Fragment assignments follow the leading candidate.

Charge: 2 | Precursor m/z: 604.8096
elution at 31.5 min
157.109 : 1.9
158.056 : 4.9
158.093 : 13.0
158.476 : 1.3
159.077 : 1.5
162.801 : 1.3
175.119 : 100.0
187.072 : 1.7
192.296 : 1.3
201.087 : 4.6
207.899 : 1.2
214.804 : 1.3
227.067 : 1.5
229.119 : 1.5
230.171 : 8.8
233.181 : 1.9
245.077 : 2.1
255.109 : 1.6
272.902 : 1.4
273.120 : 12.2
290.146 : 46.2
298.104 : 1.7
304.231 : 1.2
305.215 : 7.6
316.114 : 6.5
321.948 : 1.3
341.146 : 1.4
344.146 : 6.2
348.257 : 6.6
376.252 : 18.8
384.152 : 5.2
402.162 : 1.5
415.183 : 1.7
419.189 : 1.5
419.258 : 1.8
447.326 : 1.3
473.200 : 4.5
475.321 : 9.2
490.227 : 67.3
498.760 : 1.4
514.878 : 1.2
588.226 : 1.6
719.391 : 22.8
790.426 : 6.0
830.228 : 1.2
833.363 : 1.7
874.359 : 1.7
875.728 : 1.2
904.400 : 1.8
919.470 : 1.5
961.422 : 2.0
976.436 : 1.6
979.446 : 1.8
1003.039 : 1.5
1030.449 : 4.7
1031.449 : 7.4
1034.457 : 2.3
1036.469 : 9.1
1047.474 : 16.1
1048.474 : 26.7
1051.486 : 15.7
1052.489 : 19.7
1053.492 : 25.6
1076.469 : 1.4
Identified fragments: y1 +R = 175.119; y2 +D = 290.146; y3 +E = 419.189; y4 +A = 490.227; y7 +VED = 833.363; b1 +[TMTpro]-A = 376.252; b2 +V = 475.321; b4 +ED = 719.391; b5 +A = 790.426; b6 +E = 919.470; y1-H2O = 157.109; y1-NH3 = 158.093; y2-NH3 = 273.120; y3-NH3 = 402.162; y4-NH3 = 473.200; y5-NH3 = 588.226; a1 = 348.257; a2 = 447.326; int DA-CO = 159.077; int DA = 187.072; int AE = 201.087; int ED-H2O = 227.067; int VE = 229.119; int ED = 245.077; int EDA-H2O = 298.104; int EDA = 316.114; int VED = 344.146; int VEDA = 415.183; tag ion = 305.215
Putative IDs:
#1 [TMTpro]-AVEDAEDR, probability 0.99
PTMs: a TMTpro tag on the N-terminus; Chemical formula: C43[13C]7H82N12[15N]2O20; Error: +3.4 ppm; Backbone bonds with an ion: 6 of 7; From protein: Signal peptide peptidase-like 2A (Sppl2a, A0A0G2JYA3); Position in protein: 203-210; Taxon: Rattus norvegicus

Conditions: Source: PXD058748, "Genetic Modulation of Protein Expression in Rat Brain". Biological source: Rattus norvegicus. enzyme=trypsin. Setup: Orbitrap Fusion, HCD.